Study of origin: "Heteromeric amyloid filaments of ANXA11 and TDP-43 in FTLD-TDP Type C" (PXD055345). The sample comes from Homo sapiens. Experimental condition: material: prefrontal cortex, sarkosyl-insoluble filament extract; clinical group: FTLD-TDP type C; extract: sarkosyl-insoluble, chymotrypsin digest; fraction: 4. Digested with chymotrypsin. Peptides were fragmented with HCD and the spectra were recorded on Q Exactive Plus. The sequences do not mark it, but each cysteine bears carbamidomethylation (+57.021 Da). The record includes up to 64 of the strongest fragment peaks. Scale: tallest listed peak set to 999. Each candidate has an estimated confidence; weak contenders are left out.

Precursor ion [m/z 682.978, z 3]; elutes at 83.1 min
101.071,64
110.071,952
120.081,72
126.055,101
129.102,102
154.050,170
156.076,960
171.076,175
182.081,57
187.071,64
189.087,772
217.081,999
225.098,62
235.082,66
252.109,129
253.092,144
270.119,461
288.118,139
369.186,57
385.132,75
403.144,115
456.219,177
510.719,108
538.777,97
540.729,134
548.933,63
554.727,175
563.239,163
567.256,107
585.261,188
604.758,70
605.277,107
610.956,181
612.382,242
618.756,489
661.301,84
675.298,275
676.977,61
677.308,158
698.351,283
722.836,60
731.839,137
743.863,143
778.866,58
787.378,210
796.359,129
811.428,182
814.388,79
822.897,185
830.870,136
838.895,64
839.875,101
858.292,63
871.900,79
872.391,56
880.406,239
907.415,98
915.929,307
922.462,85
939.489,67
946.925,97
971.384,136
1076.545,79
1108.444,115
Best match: SEADASHCIHQILESVNH
Match confidence: 0.99
Formula: C84H131N27O31S | Bonds covered: 14 of 17 | Observed mass: 2045.912 Da | Termini: one end was not made by the enzyme | Order taken from the database: S1-E2, H7-I9
What each peak is:
immonium Q 101.07
immonium H 110.07
y1 156.08
internal AD 187.07
a2 189.09
b2 217.08
internal SH 225.10
y2-18 252.11
y2-17 253.09
y2 270.12
b3 288.12
y3 369.19
b4-18 385.13
b4 403.14
y4 456.22
y9^2 538.78
b10^2 554.73
y5-18 567.26
y5 585.26
y16^3 610.96
b11^2 618.76
b12^2 675.30
precursor-18^3 676.98
precursor-17^3 677.31
y6 698.35
b13-18^2 722.84
b13^2 731.84
y12^2 743.86
y13-17^2 778.87
y13^2 787.38
b14^2 796.36
y7 811.43
y14-17^2 814.39
y14^2 822.90
b15-18^2 830.87
b15^2 839.88
y15-17^2 871.90
y15^2 880.41
y16-17^2 907.42
y16^2 915.93
y8-17 922.46
y8 939.49
b9 971.38
y9 1076.55
b10 1108.44